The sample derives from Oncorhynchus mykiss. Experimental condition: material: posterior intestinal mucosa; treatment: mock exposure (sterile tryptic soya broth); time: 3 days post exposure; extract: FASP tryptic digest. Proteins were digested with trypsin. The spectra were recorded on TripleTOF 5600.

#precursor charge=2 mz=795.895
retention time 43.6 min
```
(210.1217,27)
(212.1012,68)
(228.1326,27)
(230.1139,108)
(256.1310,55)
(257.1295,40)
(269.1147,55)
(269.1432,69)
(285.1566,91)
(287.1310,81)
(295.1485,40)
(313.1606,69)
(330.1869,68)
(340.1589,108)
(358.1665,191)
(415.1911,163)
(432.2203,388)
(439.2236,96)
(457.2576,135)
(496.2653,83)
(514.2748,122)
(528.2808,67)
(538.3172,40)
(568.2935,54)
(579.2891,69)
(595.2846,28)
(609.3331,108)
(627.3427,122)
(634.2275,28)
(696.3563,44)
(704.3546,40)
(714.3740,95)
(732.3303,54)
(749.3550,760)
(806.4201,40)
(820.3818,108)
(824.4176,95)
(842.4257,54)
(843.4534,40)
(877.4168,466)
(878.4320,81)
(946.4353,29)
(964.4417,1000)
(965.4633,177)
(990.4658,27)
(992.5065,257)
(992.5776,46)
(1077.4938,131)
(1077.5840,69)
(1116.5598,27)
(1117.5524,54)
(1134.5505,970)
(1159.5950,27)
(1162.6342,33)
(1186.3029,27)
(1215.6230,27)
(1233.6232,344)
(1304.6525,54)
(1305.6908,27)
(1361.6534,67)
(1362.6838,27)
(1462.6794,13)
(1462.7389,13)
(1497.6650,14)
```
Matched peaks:
878.43 → y7
1134.55 → y10 +AAN
1361.65 → y12 +RA
1462.74 → y13 +T
230.11 → b2 +QT
457.26 → b4 +RA
528.28 → b5 +A
287.13 → y2-NH3
714.37 → y6-NH3
212.10 → b2-H2O
696.36 → b7-NH3
257.13 → internal AAN
Putative peptide: QTRAAANM(+15.99)SRSPER
Confidence in the match: high, 85%
Alternatives: another sequence or form (very low, 15%)
Mods: oxidation on M8
Chemical formula: C61H107N25O23S
Bond coverage: 5 of 13
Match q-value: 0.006
From protein: Zgc:172323 (A0A8C7VD62)
Location: 11-24
Observed mass: 1589.775 Da
Order not fixed by the main ion series: R3-A4, A6-N7, M8-R14